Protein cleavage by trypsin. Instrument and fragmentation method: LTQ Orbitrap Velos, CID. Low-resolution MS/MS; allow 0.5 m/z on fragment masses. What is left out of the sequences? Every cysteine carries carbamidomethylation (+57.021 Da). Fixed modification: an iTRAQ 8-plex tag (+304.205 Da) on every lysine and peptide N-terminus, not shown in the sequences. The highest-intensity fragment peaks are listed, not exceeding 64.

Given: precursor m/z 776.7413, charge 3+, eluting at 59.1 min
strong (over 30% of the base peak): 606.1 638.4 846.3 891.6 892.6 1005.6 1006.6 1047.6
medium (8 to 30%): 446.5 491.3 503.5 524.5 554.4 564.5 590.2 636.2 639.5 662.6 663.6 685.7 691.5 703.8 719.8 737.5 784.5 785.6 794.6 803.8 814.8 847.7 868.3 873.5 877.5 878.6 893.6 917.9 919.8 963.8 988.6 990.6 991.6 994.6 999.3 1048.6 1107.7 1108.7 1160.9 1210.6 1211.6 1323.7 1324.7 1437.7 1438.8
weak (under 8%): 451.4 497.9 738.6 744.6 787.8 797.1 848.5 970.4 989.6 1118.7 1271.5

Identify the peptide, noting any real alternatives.
DGLTGELGYLNPGVFTQSR - firm, 99%

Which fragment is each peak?
491.3 is y4, 638.4 is y5, 737.5 is y6, 794.6 is y7, 891.6 is y8, 446.5 is y8^2+, 1005.6 is y9, 503.5 is y9^2+, 1118.7 is y10, 590.2 is b3, 691.5 is b4, 877.5 is b6, 990.6 is b7, 1047.6 is b8, 1210.6 is b9, 606.1 is b9^2+, 1323.7 is b10, 662.6 is b10^2+, 1437.7 is b11, 719.8 is b11^2+, 846.3 is b14^2+, 919.8 is b15^2+, 970.4 is b16^2+, 873.5 is y8-18, 738.6 is y6 isotope, 878.6 is b6 isotope, 892.6 is y8 isotope, 991.6 is b7 isotope, 1006.6 is y9 isotope, 1048.6 is b8 isotope, 1211.6 is b9 isotope, 1324.7 is b10 isotope, 1438.8 is b11 isotope